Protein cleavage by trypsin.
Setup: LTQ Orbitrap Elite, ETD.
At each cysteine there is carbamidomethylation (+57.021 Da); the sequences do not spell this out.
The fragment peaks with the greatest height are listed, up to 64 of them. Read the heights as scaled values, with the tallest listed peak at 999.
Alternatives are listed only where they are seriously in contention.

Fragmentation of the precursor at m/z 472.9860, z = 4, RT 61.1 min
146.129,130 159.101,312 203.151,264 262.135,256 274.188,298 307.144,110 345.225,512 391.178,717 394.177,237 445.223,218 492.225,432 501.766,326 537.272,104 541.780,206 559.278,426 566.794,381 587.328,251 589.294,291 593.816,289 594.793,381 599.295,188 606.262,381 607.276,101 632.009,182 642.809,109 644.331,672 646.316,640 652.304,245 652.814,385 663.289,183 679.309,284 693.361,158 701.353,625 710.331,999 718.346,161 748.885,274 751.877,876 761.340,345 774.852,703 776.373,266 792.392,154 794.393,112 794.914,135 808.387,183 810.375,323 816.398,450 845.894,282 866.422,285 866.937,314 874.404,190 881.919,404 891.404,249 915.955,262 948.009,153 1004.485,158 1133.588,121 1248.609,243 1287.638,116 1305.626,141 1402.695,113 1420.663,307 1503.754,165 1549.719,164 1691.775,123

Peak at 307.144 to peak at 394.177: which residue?
A difference of 87.033 is observed; it matches serine (S), residue mass 87.032.

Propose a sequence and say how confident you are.
MTGSLVSDRSHDDIVTR
Certainty: 99%

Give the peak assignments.
- c11(2+), 594.79
- z1, 159.10
- c16(2+), 866.42
- z13(2+), 748.89
- z5, 587.33
- c12(2+), 652.30
- c4, 394.18
- z9(2+), 541.78
- z10(2+), 599.30
- c8, 808.39
- c7, 693.36
- c3, 307.14
- z11(2+), 642.81

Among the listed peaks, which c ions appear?
c3, c4, c7, c8, c11, c12 and c16.